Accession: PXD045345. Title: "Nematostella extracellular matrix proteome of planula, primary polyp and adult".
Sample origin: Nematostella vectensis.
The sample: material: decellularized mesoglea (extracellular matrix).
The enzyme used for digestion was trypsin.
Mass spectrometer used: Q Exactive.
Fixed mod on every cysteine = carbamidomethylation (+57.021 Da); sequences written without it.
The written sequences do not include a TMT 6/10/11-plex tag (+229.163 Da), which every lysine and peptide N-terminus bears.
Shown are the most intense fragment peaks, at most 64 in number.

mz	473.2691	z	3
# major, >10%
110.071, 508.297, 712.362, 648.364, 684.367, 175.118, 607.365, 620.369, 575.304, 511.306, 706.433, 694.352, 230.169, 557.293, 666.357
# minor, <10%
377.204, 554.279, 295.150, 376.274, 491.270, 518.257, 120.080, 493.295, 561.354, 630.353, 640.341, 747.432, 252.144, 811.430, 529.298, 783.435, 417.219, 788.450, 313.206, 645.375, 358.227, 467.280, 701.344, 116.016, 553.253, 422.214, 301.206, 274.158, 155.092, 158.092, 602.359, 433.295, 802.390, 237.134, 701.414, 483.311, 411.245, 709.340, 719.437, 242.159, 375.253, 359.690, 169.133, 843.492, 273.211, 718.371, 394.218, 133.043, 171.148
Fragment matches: y(1) 175.118; y(3) 411.245; y(4) 508.297; y(5) 607.365; y(6) 706.433; y(7) 843.492; b(1) 377.204; b(3) 575.304; b(4) 712.362; b(5) 811.430; y(1)-NH3 158.092; y(2)-NH3 295.150; y(3)-NH3 394.218; y(4)-NH3 491.270; b(3)-CH4SO 511.306; b(3)-H2O 557.293; b(4)-CH4SO 648.364; b(4)-H2O 694.352; b(5)-CH4SO 747.432; a(4) 684.367; a(5) 783.435; internal HV 237.134; imm. H 110.071; cleaved tag 230.169
Call: M[Oxidation]PTHVVPVHR, 0.99
Modifications: oxidation on M1; Chemical formula: C60[13C]4H105N18[15N]O15S; Mass error: -0.6 ppm; Explained intensity: 71%; Bonds covered: 7 of 9; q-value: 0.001; Precursor neutral mass: 1416.785 Da